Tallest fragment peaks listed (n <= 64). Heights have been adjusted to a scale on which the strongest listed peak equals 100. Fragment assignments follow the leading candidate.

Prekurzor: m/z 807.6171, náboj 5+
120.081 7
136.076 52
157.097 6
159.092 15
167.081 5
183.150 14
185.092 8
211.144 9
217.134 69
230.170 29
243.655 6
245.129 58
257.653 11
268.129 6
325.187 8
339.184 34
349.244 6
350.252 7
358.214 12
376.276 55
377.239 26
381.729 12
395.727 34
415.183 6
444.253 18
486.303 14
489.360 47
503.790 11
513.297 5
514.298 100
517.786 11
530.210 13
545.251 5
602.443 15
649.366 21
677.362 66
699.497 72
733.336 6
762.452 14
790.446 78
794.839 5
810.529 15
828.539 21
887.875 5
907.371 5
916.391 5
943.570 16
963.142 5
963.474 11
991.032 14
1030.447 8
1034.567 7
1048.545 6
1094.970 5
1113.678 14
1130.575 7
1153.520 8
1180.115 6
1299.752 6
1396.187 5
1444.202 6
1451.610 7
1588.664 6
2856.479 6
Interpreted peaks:
* 376.276 = y1
* 489.360 = y2
* 602.443 = y3
* 699.497 = y4
* 350.252 = y4²⁺
* 828.539 = y5
* 943.570 = y6
* 1113.678 = y8
* 1299.752 = y9
* 991.032 = y14²⁺
* 1048.545 = y15²⁺
* 1444.202 = y22²⁺
* 963.142 = y22³⁺
* 377.239 = b1
* 514.298 = b2
* 257.653 = b2²⁺
* 677.362 = b3
* 339.184 = b3²⁺
* 790.446 = b4
* 395.727 = b4²⁺
* 444.253 = b5²⁺
* 1034.567 = b6
* 517.786 = b6²⁺
* 810.529 = y5-H2O
* 349.244 = a1
* 486.303 = a2
* 649.366 = a3
* 762.452 = a4
* 157.097 = internal-PS-CO
* 167.081 = internal-PS-H2O
* 183.150 = internal-LP-CO
* 185.092 = internal-PS
* 211.144 = internal-LP
* 217.134 = internal-PF-CO
* 245.129 = internal-PF
* 358.214 = internal-LPF
* 415.183 = internal-PSTE
* 530.210 = internal-PSTED
* 545.251 = internal-C(+57.02)RVE
* 120.081 = imm F
* 136.076 = imm Y
* 159.092 = imm W
* 230.170 = cleaved tag
* 963.474 = y22³⁺ 13C
Suggested sequence: (+229.16)-FHYLPFLPSTEDVYDC(+57.02)RVEHWGLDEPLLK(+229.16) (99%)
Formula: C183[13C]8H279N41[15N]2O51S; Calculated monoisotopic mass: 4033.0490 Da; Share of listed intensity explained: 89%; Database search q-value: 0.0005; Protein match: HLA class II histocompatibility antigen, DR alpha chain (HLA-DRA, P01903); Taxon: Homo sapiens; Observed mass: 4033.049 Da; Stretches of unproven order: P8-Y14, C16-H20, G22-L23

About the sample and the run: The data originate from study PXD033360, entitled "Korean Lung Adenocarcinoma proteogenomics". Source organism: Homo sapiens. Recorded for this sample: material: lung tissue; clinical group: never-smoker lung adenocarcinoma without EGFR or ALK alteration; extract: tryptic peptides, high-pH reversed-phase fraction, global proteome; fraction: 23. Digestion of the proteins employed trypsin. Run on Q Exactive, fragmented with HCD.